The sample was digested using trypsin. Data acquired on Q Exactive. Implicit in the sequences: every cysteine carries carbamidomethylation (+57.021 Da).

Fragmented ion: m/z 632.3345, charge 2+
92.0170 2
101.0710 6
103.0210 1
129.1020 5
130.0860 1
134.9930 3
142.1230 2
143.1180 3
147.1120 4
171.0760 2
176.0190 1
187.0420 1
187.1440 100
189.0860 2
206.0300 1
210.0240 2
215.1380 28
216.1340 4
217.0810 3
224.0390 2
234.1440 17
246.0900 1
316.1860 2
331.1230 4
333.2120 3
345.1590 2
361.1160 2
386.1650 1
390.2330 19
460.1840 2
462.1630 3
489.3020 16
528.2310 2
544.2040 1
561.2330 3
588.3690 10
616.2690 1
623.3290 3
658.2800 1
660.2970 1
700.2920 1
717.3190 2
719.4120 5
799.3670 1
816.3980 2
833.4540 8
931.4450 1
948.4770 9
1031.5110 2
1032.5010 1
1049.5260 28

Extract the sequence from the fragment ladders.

Since the precursor at m/z 632.3345 has charge 2+, its neutral mass is 1262.654 Da.

y series from the C-terminal end, starting value H2O + H+ (19.018):
y1 147.1120: +128.0942 = K
y2 234.1440: +87.0320 = S
y3 333.2120: +99.0680 = V
y4 390.2330: +57.0210 = G
y5 489.3020: +99.0690 = V
y6 588.3690: +99.0670 = V
y7 719.4120: +131.0430 = M
y8 833.4540: +114.0420 = N
y9 948.4770: +115.0230 = D
y10 1049.5260: +101.0490 = T
From the end of the y ladder to the whole peptide (MH+): 214.14 = possibly L/I + T (order not shown)

b series from the N-terminal end, starting value H+ (1.007):
b2 215.1380: +214.1307 = possibly L/I + T (order not shown)
b3 316.1860: +101.0480 = T
b(n) 931.4450: +615.2590 = a stretch of undetermined residues
Subtracting water and the last b ion from MH+: 314.21 = a stretch of undetermined residues

These singly charged ions give only part of the sequence: [214.1307 Da]TDNMVVGVSK.

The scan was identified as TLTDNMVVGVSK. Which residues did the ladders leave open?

- TL: calculated 214.132, observed 214.1307
The peptide's calculated mass is 1262.654 Da.

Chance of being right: 99%
Fragment ions:
  187.1440 a2+
  1049.5260 y10+
  215.1380 b2+
  390.2330 y4+
  234.1440 y2+
  489.3020 y5+
  588.3690 y6+
  948.4770 y9+
  833.4540 y8+
  719.4120 y7+
  129.1020 y1-H2O+
  147.1120 y1+
  331.1230 TDN internal
  216.1340 y2-H2O+
  462.1630 TDNM internal
  623.3290 precursor-H2O++
  217.0810 TD internal
  333.2120 y3+
  316.1860 b3+
  460.1840 DNMV internal
  361.1160 DNM internal
  1031.5110 y10-H2O+
  528.2310 b5-NH3+
  189.0860 TD-CO internal
  345.1590 NMV internal
  246.0900 NM internal
  1032.5010 y10-NH3+
  130.0860 y1-NH3+
  931.4450 b9+
  658.2800 b6-H2O+